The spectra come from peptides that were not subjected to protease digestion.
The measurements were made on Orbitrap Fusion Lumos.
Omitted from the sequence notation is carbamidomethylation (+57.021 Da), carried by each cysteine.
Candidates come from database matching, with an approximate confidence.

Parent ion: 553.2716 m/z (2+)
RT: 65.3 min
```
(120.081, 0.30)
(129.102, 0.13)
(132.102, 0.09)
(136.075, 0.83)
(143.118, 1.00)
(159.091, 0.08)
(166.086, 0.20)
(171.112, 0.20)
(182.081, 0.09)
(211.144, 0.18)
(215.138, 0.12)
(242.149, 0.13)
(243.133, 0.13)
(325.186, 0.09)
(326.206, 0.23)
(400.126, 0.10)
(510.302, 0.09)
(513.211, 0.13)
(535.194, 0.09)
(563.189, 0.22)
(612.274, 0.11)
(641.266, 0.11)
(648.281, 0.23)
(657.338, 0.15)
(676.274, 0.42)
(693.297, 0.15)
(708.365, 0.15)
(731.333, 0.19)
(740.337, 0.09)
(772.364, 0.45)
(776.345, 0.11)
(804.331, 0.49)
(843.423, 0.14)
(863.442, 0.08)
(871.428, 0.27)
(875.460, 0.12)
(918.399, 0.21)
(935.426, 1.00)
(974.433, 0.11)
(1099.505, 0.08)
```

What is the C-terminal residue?
Leucine or isoleucine, L/I.

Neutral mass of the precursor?
It comes to 1104.529 Da, via (m/z − 1.00728) × 2.

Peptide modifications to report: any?
Yes, the peptide has oxidation on M5.

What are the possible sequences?
  GLYDM(+15.99)HIQL 0.99

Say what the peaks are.
132.102 -> y1 | 136.075 -> imm. Y | 143.118 -> a2 | 171.112 -> b2 | 242.149 -> y2-H2O | 243.133 -> y2-NH3 | 400.126 -> internal-DM(+15.99)H | 510.302 -> y4 | 513.211 -> internal-DM(+15.99)HI | 563.189 -> internal-YDM(+15.99)H | 657.338 -> y5 | 708.365 -> y6-CH4SO | 772.364 -> y6 | 871.428 -> y7-CH4SO | 918.399 -> y7-NH3 | 935.426 -> y7 | 974.433 -> b8

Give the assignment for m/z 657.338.
What appears at m/z 657.338 is y5, namely the last 5 residues (MHIQL), charge 1+.